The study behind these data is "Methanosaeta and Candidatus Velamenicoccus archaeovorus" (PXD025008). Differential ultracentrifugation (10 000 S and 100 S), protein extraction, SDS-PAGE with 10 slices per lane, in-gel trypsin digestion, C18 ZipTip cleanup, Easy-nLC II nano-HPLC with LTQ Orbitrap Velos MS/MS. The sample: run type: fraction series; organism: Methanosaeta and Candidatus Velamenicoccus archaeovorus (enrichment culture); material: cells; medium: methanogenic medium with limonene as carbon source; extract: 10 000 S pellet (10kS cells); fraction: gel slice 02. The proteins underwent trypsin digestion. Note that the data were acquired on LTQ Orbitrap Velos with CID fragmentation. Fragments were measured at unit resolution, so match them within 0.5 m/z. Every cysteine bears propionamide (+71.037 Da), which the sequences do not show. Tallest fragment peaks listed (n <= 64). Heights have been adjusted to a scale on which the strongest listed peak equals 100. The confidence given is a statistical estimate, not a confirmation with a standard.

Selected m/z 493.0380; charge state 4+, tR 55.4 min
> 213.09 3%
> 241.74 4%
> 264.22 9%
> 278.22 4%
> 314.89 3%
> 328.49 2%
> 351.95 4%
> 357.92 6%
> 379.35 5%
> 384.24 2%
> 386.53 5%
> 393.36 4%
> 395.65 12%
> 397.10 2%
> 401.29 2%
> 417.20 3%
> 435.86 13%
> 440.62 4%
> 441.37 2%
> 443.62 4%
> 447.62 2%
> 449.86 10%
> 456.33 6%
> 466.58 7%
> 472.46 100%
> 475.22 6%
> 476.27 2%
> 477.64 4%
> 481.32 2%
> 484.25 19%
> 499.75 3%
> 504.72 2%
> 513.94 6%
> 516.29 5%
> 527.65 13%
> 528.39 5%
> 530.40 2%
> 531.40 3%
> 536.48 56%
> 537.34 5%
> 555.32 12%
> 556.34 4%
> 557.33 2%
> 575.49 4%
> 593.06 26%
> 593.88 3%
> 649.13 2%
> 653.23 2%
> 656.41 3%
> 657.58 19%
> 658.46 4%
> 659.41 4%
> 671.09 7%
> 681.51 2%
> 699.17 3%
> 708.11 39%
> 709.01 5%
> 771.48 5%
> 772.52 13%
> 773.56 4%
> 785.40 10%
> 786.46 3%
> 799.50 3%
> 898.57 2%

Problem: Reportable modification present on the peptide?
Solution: No reportable modification.

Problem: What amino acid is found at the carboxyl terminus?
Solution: R, arginine.

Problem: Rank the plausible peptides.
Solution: VKDIVTELQGEKIDIIR 99%

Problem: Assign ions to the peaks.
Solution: {"y3": 401.29, "y4": 516.29, "y9++": 536.48, "y10++": 593.06, "y10+++": 395.65, "y11++": 657.58, "y12++": 708.11, "b4": 456.33, "b5": 555.32, "b6": 656.41, "b7": 785.40, "b8": 898.57, "b8++": 449.86, "y8++ or y12+++": 472.46, "y9-H2O++ or y9-NH3++": 527.65, "b5 M+1": 556.34, "b7 M+1": 786.46}